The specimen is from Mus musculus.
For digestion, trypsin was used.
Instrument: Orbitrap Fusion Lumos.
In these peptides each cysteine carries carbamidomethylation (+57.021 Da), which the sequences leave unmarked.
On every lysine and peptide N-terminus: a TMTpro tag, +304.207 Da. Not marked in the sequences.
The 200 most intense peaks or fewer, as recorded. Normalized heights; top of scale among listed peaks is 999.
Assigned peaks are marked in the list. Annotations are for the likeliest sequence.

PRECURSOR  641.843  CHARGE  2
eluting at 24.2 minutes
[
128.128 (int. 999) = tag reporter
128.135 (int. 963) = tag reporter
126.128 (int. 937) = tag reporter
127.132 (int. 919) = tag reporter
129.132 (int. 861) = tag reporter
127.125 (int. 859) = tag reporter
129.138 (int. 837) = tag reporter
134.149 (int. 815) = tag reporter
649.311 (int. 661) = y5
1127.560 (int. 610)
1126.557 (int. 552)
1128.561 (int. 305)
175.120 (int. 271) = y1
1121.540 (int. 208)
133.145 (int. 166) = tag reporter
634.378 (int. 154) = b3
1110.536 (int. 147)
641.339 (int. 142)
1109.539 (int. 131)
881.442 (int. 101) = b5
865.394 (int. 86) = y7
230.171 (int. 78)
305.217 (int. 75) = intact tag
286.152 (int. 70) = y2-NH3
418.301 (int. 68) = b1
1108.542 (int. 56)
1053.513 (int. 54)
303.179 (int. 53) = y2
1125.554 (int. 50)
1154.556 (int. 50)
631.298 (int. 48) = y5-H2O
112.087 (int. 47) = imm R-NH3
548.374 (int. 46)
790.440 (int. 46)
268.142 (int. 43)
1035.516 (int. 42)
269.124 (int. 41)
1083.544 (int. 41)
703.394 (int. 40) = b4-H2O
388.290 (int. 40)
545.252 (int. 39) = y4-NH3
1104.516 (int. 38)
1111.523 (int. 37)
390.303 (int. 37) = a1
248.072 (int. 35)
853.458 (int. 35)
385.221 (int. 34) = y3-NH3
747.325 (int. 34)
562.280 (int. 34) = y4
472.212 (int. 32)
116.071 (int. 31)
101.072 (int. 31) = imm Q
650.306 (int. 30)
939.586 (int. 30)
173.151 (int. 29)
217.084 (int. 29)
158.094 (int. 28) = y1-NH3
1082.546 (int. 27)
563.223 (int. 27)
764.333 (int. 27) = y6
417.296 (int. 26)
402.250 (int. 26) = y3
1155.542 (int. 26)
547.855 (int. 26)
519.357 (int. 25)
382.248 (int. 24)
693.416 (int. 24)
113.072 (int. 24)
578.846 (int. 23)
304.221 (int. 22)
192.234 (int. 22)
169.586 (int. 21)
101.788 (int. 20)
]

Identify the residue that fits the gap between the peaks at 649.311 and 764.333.
Difference 115.022, in line with aspartate (D) (residue mass 115.027).

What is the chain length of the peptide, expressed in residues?
8 residues.

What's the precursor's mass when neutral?
The calculation (m/z − 1.00728) × 2 returns 1281.671 Da.

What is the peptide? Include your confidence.
- LTDSCVQR, very strong

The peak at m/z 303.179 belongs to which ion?
What appears at m/z 303.179 is y2, namely the last 2 residues (QR), charge 1+.

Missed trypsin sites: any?
No missed sites.

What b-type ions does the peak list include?
b1, b3 and b5.

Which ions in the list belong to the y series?
y1, y2, y3, y4, y5, y6 and y7.